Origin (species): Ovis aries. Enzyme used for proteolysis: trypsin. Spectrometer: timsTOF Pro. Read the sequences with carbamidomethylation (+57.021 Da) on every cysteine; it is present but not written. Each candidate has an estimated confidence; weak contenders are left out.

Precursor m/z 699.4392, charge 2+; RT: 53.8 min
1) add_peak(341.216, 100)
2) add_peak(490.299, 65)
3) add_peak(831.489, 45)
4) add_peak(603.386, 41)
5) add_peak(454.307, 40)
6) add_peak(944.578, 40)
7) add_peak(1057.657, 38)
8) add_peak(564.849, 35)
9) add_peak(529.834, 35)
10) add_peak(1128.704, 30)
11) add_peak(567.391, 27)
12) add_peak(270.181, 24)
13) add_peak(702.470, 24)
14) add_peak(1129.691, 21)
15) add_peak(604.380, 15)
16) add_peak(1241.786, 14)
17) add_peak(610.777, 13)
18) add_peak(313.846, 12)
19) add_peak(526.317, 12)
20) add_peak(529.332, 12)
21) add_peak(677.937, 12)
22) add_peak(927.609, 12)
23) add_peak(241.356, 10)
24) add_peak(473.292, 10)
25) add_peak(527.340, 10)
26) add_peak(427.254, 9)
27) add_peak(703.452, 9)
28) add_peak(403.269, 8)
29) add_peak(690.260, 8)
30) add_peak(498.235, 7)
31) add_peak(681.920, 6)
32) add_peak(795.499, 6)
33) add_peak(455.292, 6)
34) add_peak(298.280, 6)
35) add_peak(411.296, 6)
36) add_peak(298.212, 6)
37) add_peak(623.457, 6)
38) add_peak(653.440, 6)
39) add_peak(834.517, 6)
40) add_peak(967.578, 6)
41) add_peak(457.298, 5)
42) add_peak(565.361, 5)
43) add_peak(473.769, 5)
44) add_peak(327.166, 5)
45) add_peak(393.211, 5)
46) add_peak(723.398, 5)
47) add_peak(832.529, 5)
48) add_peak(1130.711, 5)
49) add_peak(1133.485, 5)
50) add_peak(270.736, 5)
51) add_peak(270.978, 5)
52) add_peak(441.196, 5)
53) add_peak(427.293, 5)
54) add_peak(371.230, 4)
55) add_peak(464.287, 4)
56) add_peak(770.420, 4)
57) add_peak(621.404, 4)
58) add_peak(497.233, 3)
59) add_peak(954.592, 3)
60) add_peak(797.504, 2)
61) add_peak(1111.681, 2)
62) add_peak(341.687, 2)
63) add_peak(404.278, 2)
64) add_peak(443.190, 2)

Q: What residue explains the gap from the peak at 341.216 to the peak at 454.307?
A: Difference 113.091, in line with leucine or isoleucine (L/I) (residue mass 113.084).

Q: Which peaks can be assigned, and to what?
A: 403.269: y3+ +QKK; 490.299: y4+ +S; 603.386: y5+ +L; 831.489: y7+ +EV; 944.578: y8+ +L; 1057.657: y9+ +L; 529.332: y9++; 1128.704: y10+ +A; 564.849: y10++; 1241.786: y11+ +I; 621.404: y11++; 270.181: b2+ +(carb)-LI; 341.216: b3+ +A; 454.307: b4+ +L; 567.391: b5+ +L; 795.499: b7+ +EV; 464.287: y8-NH3++; 1111.681: y10-NH3+; 298.212: internal IAL; 411.296: internal IALL; 427.254: internal ALLE

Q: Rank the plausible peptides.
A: (carb)-LIALLEVLSQKK [90%]